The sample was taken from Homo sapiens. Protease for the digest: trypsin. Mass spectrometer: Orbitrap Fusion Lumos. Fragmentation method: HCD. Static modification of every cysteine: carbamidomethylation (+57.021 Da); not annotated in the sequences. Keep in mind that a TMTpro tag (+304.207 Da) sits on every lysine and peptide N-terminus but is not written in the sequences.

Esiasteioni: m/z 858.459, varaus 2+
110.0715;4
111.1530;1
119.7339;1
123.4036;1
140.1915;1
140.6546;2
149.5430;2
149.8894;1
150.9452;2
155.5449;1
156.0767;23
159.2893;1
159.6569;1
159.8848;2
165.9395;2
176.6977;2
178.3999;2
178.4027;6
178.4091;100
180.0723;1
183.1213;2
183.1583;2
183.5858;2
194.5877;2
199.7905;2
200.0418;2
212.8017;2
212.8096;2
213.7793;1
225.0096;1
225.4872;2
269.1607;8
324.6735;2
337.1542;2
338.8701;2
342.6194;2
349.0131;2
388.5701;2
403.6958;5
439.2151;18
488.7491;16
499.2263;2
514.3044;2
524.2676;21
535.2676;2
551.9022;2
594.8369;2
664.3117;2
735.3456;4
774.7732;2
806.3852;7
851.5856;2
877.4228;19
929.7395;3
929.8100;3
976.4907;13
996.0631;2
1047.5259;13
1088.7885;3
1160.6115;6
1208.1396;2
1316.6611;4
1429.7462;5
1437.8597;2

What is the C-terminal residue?
Histidine, written H.

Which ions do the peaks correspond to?
156.0767 → y1 +H
269.1607 → y2 +I
535.2676 → b2 +DD
664.3117 → b3 +E
735.3456 → b4 +A
806.3852 → b5 +A
877.4228 → b6 +A
976.4907 → b7 +V
1047.5259 → b8 +A
1160.6115 → b9 +L
1316.6611 → b11-H2O
1429.7462 → b12-H2O
110.0715 → immonium H

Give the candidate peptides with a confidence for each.
1. DDEAAAVALSSLIH | 0.99

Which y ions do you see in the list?
y1 and y2.

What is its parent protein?
X-ray repair cross-complementing protein 5 (XRCC5, P13010), residues 369 to 382.

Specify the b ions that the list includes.
b2, b3, b4, b5, b6, b7, b8 and b9.